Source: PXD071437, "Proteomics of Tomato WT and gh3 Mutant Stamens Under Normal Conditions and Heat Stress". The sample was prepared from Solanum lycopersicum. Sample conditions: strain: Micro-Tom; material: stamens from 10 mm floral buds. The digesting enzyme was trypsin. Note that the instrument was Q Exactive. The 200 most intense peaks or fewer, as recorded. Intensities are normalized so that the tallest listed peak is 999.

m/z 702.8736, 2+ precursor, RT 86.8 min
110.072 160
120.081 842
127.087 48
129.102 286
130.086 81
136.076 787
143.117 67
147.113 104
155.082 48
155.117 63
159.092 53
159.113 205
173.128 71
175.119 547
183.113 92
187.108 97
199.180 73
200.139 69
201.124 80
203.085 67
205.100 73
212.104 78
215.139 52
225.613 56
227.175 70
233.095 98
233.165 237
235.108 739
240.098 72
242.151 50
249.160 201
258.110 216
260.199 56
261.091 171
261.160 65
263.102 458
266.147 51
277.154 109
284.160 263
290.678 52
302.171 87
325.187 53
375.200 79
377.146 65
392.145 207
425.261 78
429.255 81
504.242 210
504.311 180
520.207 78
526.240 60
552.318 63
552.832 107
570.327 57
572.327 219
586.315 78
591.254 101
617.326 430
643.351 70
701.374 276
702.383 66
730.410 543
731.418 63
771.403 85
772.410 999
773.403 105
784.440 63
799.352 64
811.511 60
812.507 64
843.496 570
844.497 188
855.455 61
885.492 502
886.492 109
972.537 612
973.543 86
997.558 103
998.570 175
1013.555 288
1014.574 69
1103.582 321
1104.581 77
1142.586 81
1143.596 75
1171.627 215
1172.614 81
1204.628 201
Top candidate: LSTMELLLEAER
Reliability: 0.99
Mods: none
Molecular formula: C60H105N15O21S
Calculated mass: 1403.7330 Da
Mass error: -0.3 ppm
Intensity explained: 29%
Backbone bonds with an ion: 9 of 11
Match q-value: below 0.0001
Protein: L-threonate dehydrogenase (A0A3Q7FSK2)
Location: 1064-1075
Neutral mass: 1403.733 Da
Order not fixed by the main ion series: L1-S2, A10-E11
Matched peaks: 173.128 (a2), 175.119 (y1), 183.113 (b2-H2O), 201.124 (b2), 284.160 (b3-H2O), 302.171 (b3), 375.200 (y3), 504.242 (y4), 617.326 (y5), 730.410 (y6), 731.418 (y6 M+1), 843.496 (y7), 844.497 (y7 M+1), 972.537 (y8), 973.543 (y8 M+1), 1103.582 (y9), 1104.581 (y9 M+1), 1204.628 (y10)
Another precursor seems to contribute: DFEQIAEFLHR (2+), giving 263.102 (b2), 392.145 (b3), 425.261 (y3), 520.207 (b4), 572.327 (y4), 701.374 (y5), 772.410 (y6), 885.492 (y7), 1013.555 (y8)